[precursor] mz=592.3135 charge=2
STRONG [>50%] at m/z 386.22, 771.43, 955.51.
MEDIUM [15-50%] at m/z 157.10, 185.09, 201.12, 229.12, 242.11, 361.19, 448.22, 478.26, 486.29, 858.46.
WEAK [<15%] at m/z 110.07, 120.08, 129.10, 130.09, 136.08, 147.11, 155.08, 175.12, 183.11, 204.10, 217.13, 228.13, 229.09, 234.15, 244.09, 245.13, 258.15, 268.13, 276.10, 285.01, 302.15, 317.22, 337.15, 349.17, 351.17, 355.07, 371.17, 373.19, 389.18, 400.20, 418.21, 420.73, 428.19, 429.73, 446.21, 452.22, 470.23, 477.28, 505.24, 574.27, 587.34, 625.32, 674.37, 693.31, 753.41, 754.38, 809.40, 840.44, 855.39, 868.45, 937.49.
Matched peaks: y1 +K = 147.11 | y4 +PLE = 486.29 | y5 +T = 587.34 | y6 +S = 674.37 | y7 +P = 771.43 | y7++ = 386.22 | y8 +S = 858.46 | y8++ = 429.73 | y9 +P = 955.51 | y9++ = 478.26 | b2 +VE = 229.12 | y1-H2O = 129.10 | y1-NH3 = 130.09 | y2-H2O = 258.15 | y7-H2O = 753.41 | y8-H2O = 840.44 | y8-H2O++ = 420.73 | a2 = 201.12 | int PS-CO = 157.10 | int PS = 185.09 | int PSPST = 470.23 | int PSTPLE = 625.32
Assignment: VEPSPSTPLEK, 0.99
Modified residues: none
Precursor mass error: -0.7 ppm
Share of listed intensity explained: 68%
Source protein: Signal recognition particle subunit SRP72 (Srp72, Q5BHY9)
Residues: 535-545
Species: Drosophila melanogaster

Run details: The sample was prepared from Drosophila melanogaster. Conditions of this sample: strain: Schneider 2 (S2) cells; material: cultured cells; medium: Sf-900II serum-free medium. The sample was digested using trypsin.